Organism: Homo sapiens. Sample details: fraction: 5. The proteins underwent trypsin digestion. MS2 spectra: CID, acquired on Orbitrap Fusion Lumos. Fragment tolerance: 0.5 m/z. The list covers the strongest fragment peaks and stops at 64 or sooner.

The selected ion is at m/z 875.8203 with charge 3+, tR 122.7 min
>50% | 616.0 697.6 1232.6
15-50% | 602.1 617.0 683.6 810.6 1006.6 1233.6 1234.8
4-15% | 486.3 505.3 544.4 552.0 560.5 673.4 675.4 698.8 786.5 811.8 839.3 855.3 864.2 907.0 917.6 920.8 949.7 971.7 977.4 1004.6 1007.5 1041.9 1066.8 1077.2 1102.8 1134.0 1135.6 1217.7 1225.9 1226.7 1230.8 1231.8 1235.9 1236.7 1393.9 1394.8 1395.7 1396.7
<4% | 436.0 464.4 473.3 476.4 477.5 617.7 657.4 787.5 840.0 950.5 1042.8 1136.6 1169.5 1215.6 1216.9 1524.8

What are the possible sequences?
(tmt)-K(tmt)LGLTMQYPEGYLEALANR
Confidence: very high

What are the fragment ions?
697.6 b8 2+; 616.0 b7 2+; 1232.6 y11; 1233.6 y11 isotope; 683.6 b2-NH3; 1006.6 y9; 810.6 b10 2+; 552.0 b6 2+; 920.8 b12 2+; 1393.9 b8; 1041.9 b14 2+; 1077.2 b15 2+; 1395.7 y12; 486.3 b5 2+; 839.3 b11 2+; 544.4 y5; 786.5 y7; 1230.8 b7; 1394.8 b8 isotope; 1007.5 y9 isotope; 977.4 b13 2+; 673.4 y6; 949.7 y8; 1396.7 y12 isotope; 1135.6 y10; 1231.8 b7 isotope; 1102.8 b6; 971.7 b5; 950.5 y8 isotope; 787.5 y7 isotope; 436.0 b4 2+; 473.3 y4; 1136.6 y10 isotope; 1215.6 y11-NH3

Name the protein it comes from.
E3 ubiquitin-protein ligase UHRF1 (UHRF1, Q96T88), residues 600 to 618.

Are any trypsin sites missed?
n = 1; after K1.

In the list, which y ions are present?
y4, y5, y6, y7, y8, y9, y10, y11 and y12.

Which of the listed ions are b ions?
b4, b5, b6, b7, b8, b10, b11, b12, b13, b14 and b15.